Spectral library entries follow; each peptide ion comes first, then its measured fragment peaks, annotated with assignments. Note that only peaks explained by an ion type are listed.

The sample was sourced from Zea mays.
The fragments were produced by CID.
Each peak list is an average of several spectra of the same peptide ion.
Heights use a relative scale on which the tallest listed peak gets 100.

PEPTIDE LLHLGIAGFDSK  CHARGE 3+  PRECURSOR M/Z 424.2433
907.466, 15 (y9+);
775.473, 7 (b8+);
647.409, 13 (b6+);
624.285, 44 (y6+);
619.423, 17 (a6+);
579.823, 8 (y11++ isotope);
579.314, 10 (y11++);
554.263, 18 (y5+ isotope);
553.253, 52 (y5+);
535.238, 7 (y5-H2O+);
534.332, 100 (b5+);
522.768, 16 (y10++);
506.333, 32 (a5+);
496.234, 20 (y4+);
477.321, 7 (b4+);
449.319, 10 (a4+);
407.152, 9 (int(GFDS));
364.229, 17 (b3+);
360.182, 13 (y7-H2O++);
349.165, 37 (y3+);
312.649, 10 (y6++);
203.064, 10 (int(DS))
Assignment confidence: high, 99%

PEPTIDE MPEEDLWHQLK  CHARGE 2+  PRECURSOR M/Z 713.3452
1294.615, 16 (y10+);
1197.581, 19 (y9+);
1068.545, 18 (y8+);
939.488, 37 (y7+);
922.431, 6 (y7-NH3+);
901.362, 7 (b7+);
824.461, 12 (y6+);
715.296, 9 (b6+);
711.382, 44 (y5+);
704.828, 15 (p-NH3++);
687.287, 12 (a6+);
647.821, 100 (y10++);
638.801, 9 (y10-H2O++);
602.229, 7 (b5+);
599.301, 7 (y9++);
590.777, 6 (y9-NH3++);
590.290, 7 (y9-H2O++);
584.200, 8 (b5-H2O+);
525.307, 13 (y4+);
487.180, 7 (b4+);
471.162, 13 (int(PEED));
388.248, 8 (y3+);
358.136, 12 (b3+);
324.138, 8 (int(WH));
260.197, 6 (y2+)
Assignment confidence: high, 99%

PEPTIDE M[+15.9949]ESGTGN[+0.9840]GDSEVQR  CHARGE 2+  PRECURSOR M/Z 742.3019
1336.545, 6 (y13+);
1207.502, 51 (y12+);
1120.474, 39 (y11+);
1082.339, 7 (b11+);
1063.449, 28 (y10+);
962.404, 97 (y9+);
905.385, 59 (y8+);
866.276, 13 (b9+);
790.357, 39 (y7+);
751.248, 8 (b8+);
733.339, 17 (y6+);
733.286, 100 (p-H2O++);
710.293, 56 (p-CH4SO++);
694.222, 16 (b7+);
618.311, 36 (y5+);
604.252, 17 (y12++);
595.249, 9 (y12-H2O++);
579.201, 22 (b6+);
561.186, 19 (b6-H2O+);
532.232, 10 (y10++);
522.179, 41 (b5+);
504.164, 23 (b5-H2O+);
494.179, 9 (a5+);
421.133, 12 (b4+);
402.238, 14 (y3+);
364.111, 32 (b3+);
303.173, 20 (y2+);
277.078, 32 (b2+);
249.083, 17 (a2+)
Assignment confidence: high, 99%

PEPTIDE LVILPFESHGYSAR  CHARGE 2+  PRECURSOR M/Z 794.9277
1263.598, 8 (y11+);
1150.516, 100 (y10+);
1053.463, 9 (y9+);
907.411, 8 (y8+ isotope);
906.393, 13 (y8+);
777.357, 19 (y7+);
690.332, 12 (y6+);
688.844, 20 (y12++);
632.802, 28 (y11++ isotope);
632.302, 24 (y11++);
575.758, 57 (y10++);
553.268, 8 (y5+);
439.320, 11 (b4+);
326.239, 44 (b3+);
213.154, 19 (b2+)
Assignment confidence: high, 99%